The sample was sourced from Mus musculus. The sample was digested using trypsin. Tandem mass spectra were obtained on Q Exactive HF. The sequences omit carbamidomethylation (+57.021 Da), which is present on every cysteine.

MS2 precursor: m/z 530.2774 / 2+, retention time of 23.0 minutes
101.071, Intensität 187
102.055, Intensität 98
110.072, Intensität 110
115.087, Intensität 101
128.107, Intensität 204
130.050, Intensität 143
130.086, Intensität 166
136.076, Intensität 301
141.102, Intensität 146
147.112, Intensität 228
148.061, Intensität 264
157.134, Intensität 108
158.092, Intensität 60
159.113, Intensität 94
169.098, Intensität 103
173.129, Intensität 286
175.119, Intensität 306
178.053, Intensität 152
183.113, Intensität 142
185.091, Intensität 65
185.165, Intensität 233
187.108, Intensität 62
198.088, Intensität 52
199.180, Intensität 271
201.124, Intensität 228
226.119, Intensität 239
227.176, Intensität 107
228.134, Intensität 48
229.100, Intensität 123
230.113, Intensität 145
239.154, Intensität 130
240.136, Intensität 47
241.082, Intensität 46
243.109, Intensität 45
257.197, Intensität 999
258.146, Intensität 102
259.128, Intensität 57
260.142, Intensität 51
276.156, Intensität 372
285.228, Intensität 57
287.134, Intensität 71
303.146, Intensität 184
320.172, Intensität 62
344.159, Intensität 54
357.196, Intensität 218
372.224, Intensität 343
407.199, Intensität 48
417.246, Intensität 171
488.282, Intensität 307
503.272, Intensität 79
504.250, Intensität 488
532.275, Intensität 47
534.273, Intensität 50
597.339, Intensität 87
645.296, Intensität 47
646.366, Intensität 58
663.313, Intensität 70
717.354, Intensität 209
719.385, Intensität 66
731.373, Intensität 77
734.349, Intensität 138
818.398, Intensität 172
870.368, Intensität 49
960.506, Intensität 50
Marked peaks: 148.061 y(1) +E; 276.156 y(2) +K; 407.199 y(3) +M; 504.250 y(4) +P; 731.373 y(6) +NL; 201.124 b(2) +VT; 130.050 y(1)-H2O; 258.146 y(2)-H2O; 259.128 y(2)-NH3; 183.113 b(2)-H2O; 173.129 a(2); 344.159 internal TQN; 357.196 internal PMK; 101.071 imm(Q); 102.055 imm(E)
Ranked matches:
* VTQNLPMKE (0.99)
Modified residues: none; Chemical formula: C45H78N12O15S; Monoisotopic mass: 1058.5430 Da; Explained intensity: 28%; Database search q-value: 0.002; Protein: Heterogeneous nuclear ribonucleoprotein U-like protein 2 (Hnrnpul2, Q00PI9); Order taken from the database: V1-T2, N4-L5